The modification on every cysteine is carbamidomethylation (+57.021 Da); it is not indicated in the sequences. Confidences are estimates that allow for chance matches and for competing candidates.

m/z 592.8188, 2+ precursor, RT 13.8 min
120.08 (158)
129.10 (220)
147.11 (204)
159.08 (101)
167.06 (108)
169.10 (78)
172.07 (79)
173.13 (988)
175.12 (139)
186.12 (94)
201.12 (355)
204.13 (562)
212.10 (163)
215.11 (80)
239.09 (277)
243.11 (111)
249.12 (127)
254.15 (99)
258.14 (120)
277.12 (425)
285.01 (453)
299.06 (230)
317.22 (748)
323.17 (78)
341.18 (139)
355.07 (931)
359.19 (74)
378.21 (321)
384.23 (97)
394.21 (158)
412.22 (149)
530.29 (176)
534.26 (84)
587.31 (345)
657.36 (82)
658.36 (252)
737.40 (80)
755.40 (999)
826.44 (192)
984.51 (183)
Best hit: SLGTAPAGPAGTGK [99%]
Mods: none | Theoretical neutral mass: 1183.6197 Da | Matched intensity: 57% | Bond coverage: 9 of 13 | Observed mass: 1183.623 Da | Peptide ends: one end was not made by the enzyme
Assignments:
120.08 (158) "?"
129.10 (220) "y1-H2O"
147.11 (204) "y1"
159.08 (101) "internal GT"
167.06 (108) "?"
169.10 (78) "internal AP"
172.07 (79) "?"
173.13 (988) "a2"
175.12 (139) "?"
186.12 (94) "y2-H2O"
201.12 (355) "b2"
204.13 (562) "y2"
212.10 (163) "?"
215.11 (80) "?"
239.09 (277) "?"
243.11 (111) "?"
249.12 (127) "?"
254.15 (99) "?"
258.14 (120) "b3"
277.12 (425) "?"
285.01 (453) "?"
299.06 (230) "?"
317.22 (748) "?"
323.17 (78) "internal PAGP"
341.18 (139) "b4-H2O"
355.07 (931) "?"
359.19 (74) "b4"
378.21 (321) "y9(2+)"
384.23 (97) "?"
394.21 (158) "internal PAGPA"
412.22 (149) "b5-H2O"
530.29 (176) "y6"
534.26 (84) "?"
587.31 (345) "y7"
657.36 (82) "?"
658.36 (252) "y8"
737.40 (80) "y9-H2O"
755.40 (999) "y9"
826.44 (192) "y10"
984.51 (183) "y12"

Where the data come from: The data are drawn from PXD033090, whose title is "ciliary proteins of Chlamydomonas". Species of origin: Chlamydomonas reinhardtii. Sample details: strain: 21gr (CC-1690, mt+); genotype: wild type; material: cilia. enzyme=trypsin. Fragmentation: HCD; instrument: Q Exactive HF.